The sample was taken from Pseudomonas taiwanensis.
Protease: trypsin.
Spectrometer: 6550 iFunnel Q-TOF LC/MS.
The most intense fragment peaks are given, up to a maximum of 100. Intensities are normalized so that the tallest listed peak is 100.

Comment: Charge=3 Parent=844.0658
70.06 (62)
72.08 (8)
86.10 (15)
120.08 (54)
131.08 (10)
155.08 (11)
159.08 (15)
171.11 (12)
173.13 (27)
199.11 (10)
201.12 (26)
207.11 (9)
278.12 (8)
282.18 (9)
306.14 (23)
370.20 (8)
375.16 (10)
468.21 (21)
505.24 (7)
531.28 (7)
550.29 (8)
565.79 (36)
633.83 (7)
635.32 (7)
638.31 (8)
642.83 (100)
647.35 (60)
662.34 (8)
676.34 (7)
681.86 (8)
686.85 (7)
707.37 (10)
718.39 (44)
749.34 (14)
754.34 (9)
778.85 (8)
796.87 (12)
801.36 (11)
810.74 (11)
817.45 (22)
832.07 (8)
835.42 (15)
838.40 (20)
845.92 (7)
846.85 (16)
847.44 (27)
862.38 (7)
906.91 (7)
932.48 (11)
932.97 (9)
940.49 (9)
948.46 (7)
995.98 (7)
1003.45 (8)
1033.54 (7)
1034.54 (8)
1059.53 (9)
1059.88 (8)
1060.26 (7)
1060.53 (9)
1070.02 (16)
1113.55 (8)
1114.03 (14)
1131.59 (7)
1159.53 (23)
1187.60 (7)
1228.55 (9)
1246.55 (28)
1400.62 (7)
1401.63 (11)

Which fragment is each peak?
70.06  immonium P
72.08  immonium V
86.10  immonium L/I
120.08  immonium F
131.08  a2
155.08  int PG
159.08  b2
171.11  int VA
199.11  int PT
306.14  b3
375.16  b4-H2O
468.21  int PGPTD
550.29  y4
565.79  y10++
633.83  y12-H2O++
642.83  y12++
647.35  y5
718.39  y6
749.34  b15++
817.45  y7
838.40  parent-NH3+++
862.38  b8
906.91  b18++
932.48  y8
995.98  y19++
1033.54  y9
1034.54  y9 13C
1113.55  y10-NH3
1159.53  b11
1187.60  y11
1228.55  b12-H2O
1246.55  b12
1400.62  b14
1401.63  b14 13C

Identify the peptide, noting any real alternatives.
SAFSFQGHPEASPGPTDVAPLFDR
Certainty: confident, 99%

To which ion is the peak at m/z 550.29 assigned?
That's y4 at m/z 550.29, in other words the last 4 residues (LFDR), charge 1+.

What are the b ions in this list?
b2, b3, b8, b11, b12, b14, b15 and b18.

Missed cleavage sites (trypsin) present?
Zero.